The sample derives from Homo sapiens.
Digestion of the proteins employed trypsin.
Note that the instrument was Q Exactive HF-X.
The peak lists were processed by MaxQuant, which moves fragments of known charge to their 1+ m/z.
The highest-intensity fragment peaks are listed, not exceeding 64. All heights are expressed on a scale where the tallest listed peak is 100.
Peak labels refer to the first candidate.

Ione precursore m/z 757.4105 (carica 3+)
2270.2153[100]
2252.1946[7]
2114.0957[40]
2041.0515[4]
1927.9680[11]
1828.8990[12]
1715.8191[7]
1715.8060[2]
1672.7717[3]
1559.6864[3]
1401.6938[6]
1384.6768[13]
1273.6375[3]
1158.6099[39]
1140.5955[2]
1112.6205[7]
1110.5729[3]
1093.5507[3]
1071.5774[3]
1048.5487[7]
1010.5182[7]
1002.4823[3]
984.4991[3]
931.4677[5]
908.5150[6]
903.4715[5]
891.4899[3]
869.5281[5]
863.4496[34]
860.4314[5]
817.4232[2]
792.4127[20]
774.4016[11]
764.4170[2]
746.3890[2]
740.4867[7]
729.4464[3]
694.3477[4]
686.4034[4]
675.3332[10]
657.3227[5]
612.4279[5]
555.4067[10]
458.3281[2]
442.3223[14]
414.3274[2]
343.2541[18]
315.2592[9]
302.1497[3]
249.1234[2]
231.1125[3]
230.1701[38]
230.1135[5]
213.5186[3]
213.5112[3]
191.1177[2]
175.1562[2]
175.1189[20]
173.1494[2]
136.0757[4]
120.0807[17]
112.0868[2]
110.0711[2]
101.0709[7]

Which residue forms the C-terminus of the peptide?
Arginine (R)

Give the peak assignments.
175.1189 y1
908.5150 y6
1071.5774 y7
1158.6099 y8
1273.6375 y9
1401.6938 y10
1715.8191 y13
1828.8990 y14
1927.9680 y15
343.2541 b1
442.3223 b2
555.4067 b3
612.4279 b4
740.4867 b5
869.5281 b6
1112.6205 b8
1048.5487 b15++
891.4899 y6-NH3
1140.5955 y8-H2O
1384.6768 y10-NH3
315.2592 a1
414.3274 a2
2270.2153 p
101.0709 Imm-Q
112.0868 Imm-R-NH3
120.0807 Imm-F
136.0757 Imm-Y
230.1701 whole tag

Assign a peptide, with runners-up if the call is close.
[+229.1629]-IVLGQEQDSYGGK[+229.1629]FDR
Match probability: 99%

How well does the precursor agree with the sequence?
We calculate m/z 757.4109, so the error is -0.5 ppm.